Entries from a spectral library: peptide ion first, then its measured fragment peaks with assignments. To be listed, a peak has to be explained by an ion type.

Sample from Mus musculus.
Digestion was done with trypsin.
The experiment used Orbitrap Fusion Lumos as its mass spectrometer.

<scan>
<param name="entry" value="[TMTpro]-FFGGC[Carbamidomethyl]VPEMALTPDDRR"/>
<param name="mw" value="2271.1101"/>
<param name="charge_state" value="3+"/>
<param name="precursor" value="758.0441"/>
<MZ>120.080 166.113 175.118 223.626 305.214 313.209 314.192 329.666 331.219 358.142 424.287 429.179 429.219 452.282 484.214 599.350 650.818 656.371 658.325 713.392 845.428 873.423 926.465 944.496 972.490 1283.604</MZ>
<ab>0.61 0.30 0.83 0.21 0.49 0.14 0.13 0.14 0.46 0.16 0.22 0.12 0.15 0.61 0.12 0.34 0.15 0.25 0.14 0.62 0.44 1.00 0.15 0.23 0.49 0.24</ab>
<ann>"imm. F" "y2++" "y1" "y3++" "whole tag" "y2-H2O" "y2-NH3" "y5++" "y2" "internal PEM" "a1" "internal PEMA" "y3-NH3" "b1" "internal PDDR" "b2" "y11++" "b3" "y5" "b4" "a5" "b5" "y8-NH3" "a6" "b6" "y11-NH3"</ann>
</scan>
Match confidence: 0.99

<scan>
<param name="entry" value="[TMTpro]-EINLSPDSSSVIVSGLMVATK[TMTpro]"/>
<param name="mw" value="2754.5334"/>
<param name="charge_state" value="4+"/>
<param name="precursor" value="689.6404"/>
<MZ>213.086 282.108 300.118 305.214 387.150 434.256 451.319 547.340 552.367 573.250 605.393 623.404 661.383 704.461 722.471 746.471 774.466 833.504 835.501 843.485 844.472 853.511 861.498 1110.649 1209.714 1316.660 1415.731</MZ>
<ab>0.08 0.04 0.14 0.11 0.05 0.30 0.58 0.22 0.49 0.08 0.10 0.50 1.00 0.05 0.20 0.07 0.37 0.06 0.04 0.12 0.04 0.11 0.68 0.06 0.04 0.05 0.05</ab>
<ann>"internal PD" "internal SPD-H2O" "internal SPD" "whole tag" "internal SPDS" "b1" "y1" "b2" "y2" "internal PDSSSV" "y3-H2O" "y3" "b3" "y4-H2O" "y4" "a4" "b4" "a5" "y5-H2O" "b5-H2O" "b5-NH3" "y5" "b5" "y8" "y9" "b10-H2O" "b11-H2O"</ann>
</scan>
Match confidence: 0.99